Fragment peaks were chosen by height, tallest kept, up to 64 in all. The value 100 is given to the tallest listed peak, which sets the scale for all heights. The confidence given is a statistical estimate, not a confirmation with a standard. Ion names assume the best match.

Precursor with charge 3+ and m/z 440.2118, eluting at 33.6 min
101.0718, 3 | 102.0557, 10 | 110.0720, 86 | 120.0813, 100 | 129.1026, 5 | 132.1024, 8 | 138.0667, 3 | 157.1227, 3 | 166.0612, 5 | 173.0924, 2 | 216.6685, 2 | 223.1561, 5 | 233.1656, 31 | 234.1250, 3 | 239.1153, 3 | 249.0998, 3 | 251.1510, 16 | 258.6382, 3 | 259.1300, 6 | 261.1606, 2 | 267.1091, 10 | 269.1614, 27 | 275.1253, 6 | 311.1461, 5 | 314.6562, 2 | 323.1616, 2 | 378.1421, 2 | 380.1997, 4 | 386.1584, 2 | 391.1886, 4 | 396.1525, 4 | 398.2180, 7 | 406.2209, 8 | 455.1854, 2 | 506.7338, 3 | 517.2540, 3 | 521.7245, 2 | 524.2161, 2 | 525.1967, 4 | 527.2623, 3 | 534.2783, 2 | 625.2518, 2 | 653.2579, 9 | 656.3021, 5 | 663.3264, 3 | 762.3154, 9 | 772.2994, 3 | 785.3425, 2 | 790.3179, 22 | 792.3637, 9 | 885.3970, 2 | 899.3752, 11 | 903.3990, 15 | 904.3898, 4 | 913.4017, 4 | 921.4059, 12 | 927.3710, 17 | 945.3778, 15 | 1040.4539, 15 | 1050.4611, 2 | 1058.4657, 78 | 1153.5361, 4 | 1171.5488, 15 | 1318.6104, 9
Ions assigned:
120.0813	immonium F
110.0720	immonium H
1058.4657	y8
233.1656	a2
269.1614	y2
251.1510	y2-H2O
1040.4539	y8-H2O
1171.5488	y9
903.3990	y7-H2O
921.4059	y7
102.0557	immonium E
267.1091	internal-HE
1318.6104	p
792.3637	y6
406.2209	y3
132.1024	y1
398.2180	b3
275.1253	internal-HH
259.1300	y4-NH3(2+)
656.3021	b5
391.1886	y9(3+)
913.4017	b7
1153.5361	y9-H2O
525.1967	internal-HEEE
904.3898	y7-NH3
396.1525	internal-HEE
101.0718	immonium Q
517.2540	y4-NH3
249.0998	internal-HE-H2O
527.2623	b4
239.1153	internal-HE-CO
663.3264	y5
261.1606	b2
785.3425	b6
1050.4611	b8
534.2783	y4
323.1616	y5-H2O(2+)
378.1421	internal-HEE-H2O
Assignment: FLHEEEQHHL (confident)
Chemical formula: C59H83N17O18
Calculated mass: 1317.6102 Da
Error: +2.6 ppm
Intensity explained: 79%
Bonds covered: 9 of 9
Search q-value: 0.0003
From protein: Tripartite motif-containing protein 51 (TRIM51, Q9BSJ1)
Position in protein: 189-198
Order taken from the database: none

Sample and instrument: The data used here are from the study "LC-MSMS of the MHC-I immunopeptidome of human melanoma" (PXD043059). Organism(s): Homo sapiens. Sample details: extract: MHC class I immunoprecipitated peptides. Digestion protocol: none (no protease). The mass spectrometer used for acquisition was orbitrap.